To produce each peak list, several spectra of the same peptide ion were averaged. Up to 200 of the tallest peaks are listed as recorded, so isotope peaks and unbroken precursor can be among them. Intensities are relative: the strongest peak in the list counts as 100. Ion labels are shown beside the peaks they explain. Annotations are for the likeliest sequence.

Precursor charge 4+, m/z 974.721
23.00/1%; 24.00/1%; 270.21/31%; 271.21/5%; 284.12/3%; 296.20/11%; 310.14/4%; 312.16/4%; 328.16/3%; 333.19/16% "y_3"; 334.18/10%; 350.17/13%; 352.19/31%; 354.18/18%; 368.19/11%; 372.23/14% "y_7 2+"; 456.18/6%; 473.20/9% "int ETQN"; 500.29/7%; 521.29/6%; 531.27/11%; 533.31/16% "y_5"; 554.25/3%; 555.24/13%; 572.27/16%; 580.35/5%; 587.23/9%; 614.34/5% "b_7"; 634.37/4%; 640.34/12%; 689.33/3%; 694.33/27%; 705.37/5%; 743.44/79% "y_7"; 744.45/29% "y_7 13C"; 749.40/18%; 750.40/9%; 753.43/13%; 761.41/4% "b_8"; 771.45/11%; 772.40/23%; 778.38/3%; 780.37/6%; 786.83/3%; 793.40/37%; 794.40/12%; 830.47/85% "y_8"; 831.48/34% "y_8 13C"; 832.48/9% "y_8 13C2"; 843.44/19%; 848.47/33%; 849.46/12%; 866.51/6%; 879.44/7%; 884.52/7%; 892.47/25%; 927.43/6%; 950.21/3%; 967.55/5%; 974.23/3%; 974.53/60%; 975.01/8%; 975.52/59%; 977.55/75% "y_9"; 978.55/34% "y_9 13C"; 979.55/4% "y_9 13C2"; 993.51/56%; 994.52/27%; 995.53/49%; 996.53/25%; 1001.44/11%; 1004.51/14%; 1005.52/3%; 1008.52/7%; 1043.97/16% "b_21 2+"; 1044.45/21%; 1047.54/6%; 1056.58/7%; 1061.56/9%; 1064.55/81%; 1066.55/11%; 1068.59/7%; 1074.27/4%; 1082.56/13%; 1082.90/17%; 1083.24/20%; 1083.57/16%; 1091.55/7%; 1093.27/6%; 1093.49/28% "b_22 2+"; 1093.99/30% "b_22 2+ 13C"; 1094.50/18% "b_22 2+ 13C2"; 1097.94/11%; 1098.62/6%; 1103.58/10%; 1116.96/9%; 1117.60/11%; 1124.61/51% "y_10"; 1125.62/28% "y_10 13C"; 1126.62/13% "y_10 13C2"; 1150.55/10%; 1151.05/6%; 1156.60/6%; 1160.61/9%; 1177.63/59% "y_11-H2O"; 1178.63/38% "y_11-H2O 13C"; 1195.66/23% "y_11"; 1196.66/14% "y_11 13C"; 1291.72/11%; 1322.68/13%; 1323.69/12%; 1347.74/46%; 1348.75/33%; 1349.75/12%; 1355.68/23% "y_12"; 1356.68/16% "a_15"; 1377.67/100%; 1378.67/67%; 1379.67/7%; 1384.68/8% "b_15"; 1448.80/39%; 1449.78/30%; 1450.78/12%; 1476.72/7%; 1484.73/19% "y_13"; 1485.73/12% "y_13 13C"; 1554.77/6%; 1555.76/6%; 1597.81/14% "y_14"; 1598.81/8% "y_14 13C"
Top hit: ALAMGGIFGGEHSGVN[Deamidated]DETQNVLLEC[Carbamidomethyl]AFFSPLSITGR
Confidence: toss-up, 50%
Other candidates: ALAMGGIFGGEHSGVNDETQN[Deamidated]VLLEC[Carbamidomethyl]AFFSPLSITGR [toss-up, 40%]

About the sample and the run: The biological source of the sample is Escherichia coli. For these spectra the fragmentation method was HCD.